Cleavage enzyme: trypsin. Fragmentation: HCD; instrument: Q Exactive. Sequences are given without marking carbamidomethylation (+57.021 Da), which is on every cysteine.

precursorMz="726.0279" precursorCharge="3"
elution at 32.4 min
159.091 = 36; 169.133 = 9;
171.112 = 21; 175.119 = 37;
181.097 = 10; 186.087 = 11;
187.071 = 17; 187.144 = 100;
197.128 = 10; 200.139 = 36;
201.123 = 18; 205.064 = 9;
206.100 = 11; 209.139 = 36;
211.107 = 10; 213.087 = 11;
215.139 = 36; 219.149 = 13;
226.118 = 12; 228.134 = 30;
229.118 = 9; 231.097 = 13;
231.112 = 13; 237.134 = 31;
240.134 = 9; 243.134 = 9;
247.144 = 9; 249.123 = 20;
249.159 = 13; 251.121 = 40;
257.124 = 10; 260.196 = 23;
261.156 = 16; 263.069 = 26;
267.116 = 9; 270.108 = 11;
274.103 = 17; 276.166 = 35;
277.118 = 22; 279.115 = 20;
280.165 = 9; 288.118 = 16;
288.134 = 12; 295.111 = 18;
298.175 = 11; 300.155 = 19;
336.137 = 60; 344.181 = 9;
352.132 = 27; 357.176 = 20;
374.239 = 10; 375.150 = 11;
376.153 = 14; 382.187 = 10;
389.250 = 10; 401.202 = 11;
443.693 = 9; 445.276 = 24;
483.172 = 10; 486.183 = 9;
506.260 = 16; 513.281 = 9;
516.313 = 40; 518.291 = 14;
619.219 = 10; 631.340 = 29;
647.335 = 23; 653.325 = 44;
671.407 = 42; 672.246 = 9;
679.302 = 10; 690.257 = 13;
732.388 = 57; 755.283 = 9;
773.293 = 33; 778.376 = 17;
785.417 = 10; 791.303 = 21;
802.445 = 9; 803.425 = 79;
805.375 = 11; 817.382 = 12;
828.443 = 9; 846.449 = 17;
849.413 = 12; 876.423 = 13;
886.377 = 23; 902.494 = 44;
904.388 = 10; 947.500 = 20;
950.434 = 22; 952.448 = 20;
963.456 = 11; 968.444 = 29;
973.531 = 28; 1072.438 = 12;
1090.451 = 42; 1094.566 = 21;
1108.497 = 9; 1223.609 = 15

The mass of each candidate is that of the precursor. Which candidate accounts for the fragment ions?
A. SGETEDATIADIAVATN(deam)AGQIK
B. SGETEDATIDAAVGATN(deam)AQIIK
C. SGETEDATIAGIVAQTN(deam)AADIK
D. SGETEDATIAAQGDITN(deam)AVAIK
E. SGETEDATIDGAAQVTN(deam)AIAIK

A, that is, SGETEDATIADIAVATN(deam)AGQIK. Matches (b and y ions) = 15 for A, 9 for B, 7 for C, 7 for D and 7 for E.

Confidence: 99%
Matched peaks: 260.20 is y2 | 445.28 is y4 | 516.31 is y5 | 631.34 is y6 | 732.39 is y7 | 803.43 is y8 | 902.49 is y9 | 973.53 is y10 | 274.10 is b3 | 375.15 is b4 | 619.22 is b6 | 690.26 is b7 | 791.30 is b8 | 904.39 is b9 | 1090.45 is b11 | 785.42 is y8-H2O | 486.18 is b5-H2O | 672.25 is b7-H2O | 773.29 is b8-H2O | 886.38 is b9-H2O | 1072.44 is b11-H2O | 257.12 is int AGQ | 270.11 is int GET-H2O | 288.12 is int GET | 300.16 is int IAD | 401.20 is int DATI